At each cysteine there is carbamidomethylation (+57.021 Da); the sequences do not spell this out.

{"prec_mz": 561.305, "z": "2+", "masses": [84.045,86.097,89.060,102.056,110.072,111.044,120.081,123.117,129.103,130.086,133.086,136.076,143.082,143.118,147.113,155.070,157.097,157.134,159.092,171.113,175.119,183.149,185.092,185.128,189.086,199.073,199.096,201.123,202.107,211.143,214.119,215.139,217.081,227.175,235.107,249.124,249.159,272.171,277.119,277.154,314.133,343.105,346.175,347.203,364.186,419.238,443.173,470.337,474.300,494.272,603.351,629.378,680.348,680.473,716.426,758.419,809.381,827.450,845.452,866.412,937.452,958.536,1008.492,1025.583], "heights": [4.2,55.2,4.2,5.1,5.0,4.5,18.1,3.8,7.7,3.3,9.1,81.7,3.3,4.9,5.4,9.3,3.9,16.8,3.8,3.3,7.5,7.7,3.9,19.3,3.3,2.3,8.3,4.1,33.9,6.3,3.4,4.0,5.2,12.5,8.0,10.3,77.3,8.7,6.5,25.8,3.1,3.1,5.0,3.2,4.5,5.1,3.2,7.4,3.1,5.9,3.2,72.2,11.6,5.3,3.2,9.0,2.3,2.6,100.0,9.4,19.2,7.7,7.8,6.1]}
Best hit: YLSEPIFPR
Confidence: very strong
Could also be: n/a
Modified residues: none
Molecular formula: C54H80N12O14
Calculated mass: 1120.5917 Da
Share of listed intensity explained: 64%
Observed mass: 1120.595 Da
Peaks accounted for:
* 175.119 = y_1
* 272.171 = y_2
* 419.238 = y_3
* 629.378 = y_5
* 758.419 = y_6
* 845.452 = y_7
* 958.536 = y_8
* 277.154 = b_2
* 364.186 = b_3
* 346.175 = b_3-H2O
* 249.159 = a_2
* 183.149 = int PI-CO
* 189.086 = int SE-CO
* 199.073 = int SE-H2O
* 201.123 = int LS
* 211.143 = int PI
* 217.081 = int SE
* 314.133 = int SEP
* 84.045 = immonium E-H2O
* 86.097 = immonium L/I
* 102.056 = immonium E
* 120.081 = immonium F
* 136.076 = immonium Y

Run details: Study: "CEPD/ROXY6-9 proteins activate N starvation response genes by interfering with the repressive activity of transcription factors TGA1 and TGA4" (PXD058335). The sample originates from Arabidopsis thaliana. Proximity labeling (TurboID) was used to identify proteins near the glutaredoxin-like protein ROXY9/CEPD in Arabidopsis roots, to understand how CEPDs activate nitrogen starvation response genes through TGA1/TGA4 transcription factors. Roots from UBQ10:HA2-TurboID-ROXY9 lines (cepd quadruple mutant background) and a UBQ10:HA2-TurboID control line, grown under full-nutrition or full-to-low nitrogen transfer regimes, were biotin-labeled in 4 independent experiments. The digest was prepared with trypsin. Instrument for these spectra: Q Exactive HF. Multiply charged fragments may be listed at their singly charged m/z, since the data were charge-deconvoluted.